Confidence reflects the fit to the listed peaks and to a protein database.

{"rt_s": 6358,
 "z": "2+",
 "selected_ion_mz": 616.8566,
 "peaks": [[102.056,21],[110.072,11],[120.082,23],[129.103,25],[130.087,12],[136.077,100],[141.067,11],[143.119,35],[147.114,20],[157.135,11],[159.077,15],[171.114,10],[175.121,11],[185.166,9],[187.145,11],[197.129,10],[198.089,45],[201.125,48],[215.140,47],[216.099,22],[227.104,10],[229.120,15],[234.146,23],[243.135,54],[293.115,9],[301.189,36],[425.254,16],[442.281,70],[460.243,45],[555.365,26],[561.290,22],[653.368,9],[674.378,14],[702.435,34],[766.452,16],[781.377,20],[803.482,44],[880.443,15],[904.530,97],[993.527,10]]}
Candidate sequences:
#1 ASGITTFIPIGR (high)
Modified residues: none
Chemical formula: C56H93N15O16
Monoisotopic mass: 1231.6925 Da
Matched intensity: 38%
Backbone bonds with an ion: 8 of 11
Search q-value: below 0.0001
Observed mass: 1231.699 Da
Fragment assignments: immonium F = 120.082; b2-H2O+ = 141.067; b2+ = 159.077; y1+ = 175.121; b3-H2O+ = 198.089; b3+ = 216.099; y4-NH3+ = 425.254; y4+ = 442.281; y5+ = 555.365; y6+ = 702.435; y7+ = 803.482; y8+ = 904.530

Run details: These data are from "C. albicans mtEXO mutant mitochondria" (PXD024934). Biological source: Candida albicans. Sample conditions: material: isolated mitochondria; extract: FASP trypsin digest. Protein cleavage by trypsin. Mass spectrometer: LTQ Orbitrap Elite. Fragmentation method: HCD.